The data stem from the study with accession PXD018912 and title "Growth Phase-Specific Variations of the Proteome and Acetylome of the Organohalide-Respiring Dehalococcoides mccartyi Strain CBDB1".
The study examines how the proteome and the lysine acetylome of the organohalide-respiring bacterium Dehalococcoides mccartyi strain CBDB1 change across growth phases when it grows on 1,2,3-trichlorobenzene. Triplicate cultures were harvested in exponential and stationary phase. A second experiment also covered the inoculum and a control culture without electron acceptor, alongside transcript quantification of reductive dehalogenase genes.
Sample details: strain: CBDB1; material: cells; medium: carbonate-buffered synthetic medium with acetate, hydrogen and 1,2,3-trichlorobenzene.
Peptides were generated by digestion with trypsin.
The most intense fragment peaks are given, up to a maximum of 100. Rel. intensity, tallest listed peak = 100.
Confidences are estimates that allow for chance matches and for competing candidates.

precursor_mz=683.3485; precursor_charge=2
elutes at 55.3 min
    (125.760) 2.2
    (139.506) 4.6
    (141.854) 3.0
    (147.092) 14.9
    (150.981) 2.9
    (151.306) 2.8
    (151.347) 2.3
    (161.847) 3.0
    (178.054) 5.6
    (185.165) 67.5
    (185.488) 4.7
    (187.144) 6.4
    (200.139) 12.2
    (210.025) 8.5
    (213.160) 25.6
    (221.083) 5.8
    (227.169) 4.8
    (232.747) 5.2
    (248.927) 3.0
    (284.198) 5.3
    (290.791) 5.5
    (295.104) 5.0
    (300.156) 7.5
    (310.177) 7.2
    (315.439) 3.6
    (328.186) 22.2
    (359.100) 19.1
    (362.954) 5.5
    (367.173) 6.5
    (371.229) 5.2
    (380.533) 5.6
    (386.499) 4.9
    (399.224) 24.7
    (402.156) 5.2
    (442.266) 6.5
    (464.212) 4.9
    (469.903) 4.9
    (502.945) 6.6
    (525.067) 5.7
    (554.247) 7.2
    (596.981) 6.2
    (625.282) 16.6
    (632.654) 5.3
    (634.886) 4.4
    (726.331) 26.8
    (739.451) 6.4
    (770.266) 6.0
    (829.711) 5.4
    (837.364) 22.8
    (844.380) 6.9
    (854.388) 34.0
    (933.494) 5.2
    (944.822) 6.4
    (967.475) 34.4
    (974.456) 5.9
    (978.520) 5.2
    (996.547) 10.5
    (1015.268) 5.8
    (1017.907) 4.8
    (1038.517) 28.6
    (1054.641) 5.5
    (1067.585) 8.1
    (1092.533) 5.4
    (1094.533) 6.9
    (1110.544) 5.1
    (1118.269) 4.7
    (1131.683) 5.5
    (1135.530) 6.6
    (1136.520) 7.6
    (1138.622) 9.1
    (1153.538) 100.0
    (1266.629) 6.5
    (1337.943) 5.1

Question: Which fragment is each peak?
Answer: 310.177 y(2) +YK | 554.247 y(4) +DE | 625.282 y(5) +A | 726.331 y(6) +T | 854.388 y(7) +Q | 967.475 y(8) +L | 1038.517 y(9) +A | 1153.538 y(10) +D | 1266.629 y(11) +I | 213.160 b(2) +VI | 328.186 b(3) +D | 399.224 b(4) +A | 837.364 y(7)-NH3 | 1135.530 y(10)-H2O | 1136.520 y(10)-NH3 | 185.165 a(2) | 371.229 a(4) | 300.156 int(IDA)

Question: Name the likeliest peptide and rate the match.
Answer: VIDALQTADEYK
P(correct): 99%
Alternatives: n/a

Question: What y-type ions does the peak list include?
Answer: y2, y4, y5, y6, y7, y8, y9, y10 and y11.